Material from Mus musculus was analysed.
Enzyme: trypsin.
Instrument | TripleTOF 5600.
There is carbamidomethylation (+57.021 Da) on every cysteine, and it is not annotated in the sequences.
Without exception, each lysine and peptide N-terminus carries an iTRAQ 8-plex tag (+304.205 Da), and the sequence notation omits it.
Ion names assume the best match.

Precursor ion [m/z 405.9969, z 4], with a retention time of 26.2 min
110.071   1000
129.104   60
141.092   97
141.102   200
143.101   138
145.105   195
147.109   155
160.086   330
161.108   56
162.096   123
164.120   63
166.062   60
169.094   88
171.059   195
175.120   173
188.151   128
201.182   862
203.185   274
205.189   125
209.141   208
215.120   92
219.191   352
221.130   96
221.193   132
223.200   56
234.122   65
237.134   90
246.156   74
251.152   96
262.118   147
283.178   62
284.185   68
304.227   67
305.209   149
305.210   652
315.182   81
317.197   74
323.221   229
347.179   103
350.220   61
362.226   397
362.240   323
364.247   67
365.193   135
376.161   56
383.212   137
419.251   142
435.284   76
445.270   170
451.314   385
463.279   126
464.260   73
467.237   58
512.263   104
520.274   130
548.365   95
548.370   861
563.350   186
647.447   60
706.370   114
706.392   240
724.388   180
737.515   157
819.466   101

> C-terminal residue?
K, that is, lysine.

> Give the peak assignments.
110.071 immonium H | 305.210 tag ion | 362.240 b1 | 365.193 int. NIH | 435.284 a2 | 445.270 b2-H2O | 451.314 y1 | 463.279 b2 | 464.260 int. NIHV | 512.263 int. FNIH | 548.370 y2 | 647.447 y3 | 706.392 b4-H2O | 724.388 b4 | 819.466 b5-H2O

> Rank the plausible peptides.
GTFNIHVPK
Estimated confidence: 0.99

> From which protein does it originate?
Embigin (Emb, P21995), residues 154 to 162.

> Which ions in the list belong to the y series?
y1, y2 and y3.